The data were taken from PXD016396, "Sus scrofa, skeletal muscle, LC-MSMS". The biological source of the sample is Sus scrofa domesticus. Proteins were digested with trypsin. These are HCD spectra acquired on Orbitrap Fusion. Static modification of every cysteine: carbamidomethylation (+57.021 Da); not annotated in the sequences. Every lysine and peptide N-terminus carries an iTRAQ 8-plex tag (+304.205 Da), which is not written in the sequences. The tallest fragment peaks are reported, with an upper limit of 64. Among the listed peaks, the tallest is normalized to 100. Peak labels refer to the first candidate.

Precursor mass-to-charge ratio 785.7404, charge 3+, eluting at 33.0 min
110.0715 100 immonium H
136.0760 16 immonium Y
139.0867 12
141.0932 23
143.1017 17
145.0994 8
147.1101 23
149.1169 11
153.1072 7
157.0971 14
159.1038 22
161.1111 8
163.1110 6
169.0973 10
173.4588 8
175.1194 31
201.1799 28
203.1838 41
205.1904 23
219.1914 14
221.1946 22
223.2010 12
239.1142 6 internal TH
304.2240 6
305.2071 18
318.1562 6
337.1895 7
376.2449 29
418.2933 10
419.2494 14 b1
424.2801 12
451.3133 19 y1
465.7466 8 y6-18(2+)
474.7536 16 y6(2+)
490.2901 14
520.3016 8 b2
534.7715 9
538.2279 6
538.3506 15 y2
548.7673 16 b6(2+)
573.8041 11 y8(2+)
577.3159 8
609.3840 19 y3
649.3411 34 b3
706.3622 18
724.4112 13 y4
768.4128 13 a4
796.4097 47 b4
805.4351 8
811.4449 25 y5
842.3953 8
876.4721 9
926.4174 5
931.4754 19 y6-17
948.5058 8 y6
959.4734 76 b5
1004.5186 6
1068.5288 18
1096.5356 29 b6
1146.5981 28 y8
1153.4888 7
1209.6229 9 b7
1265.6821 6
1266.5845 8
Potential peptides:
1) NTEFYHIPTHSDASK [99%]
Modifications: only the fixed ones; Calculated mass: 2354.2116 Da; Intensity explained: 50%; Bond coverage: 13 of 14; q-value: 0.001; Organism: Sus scrofa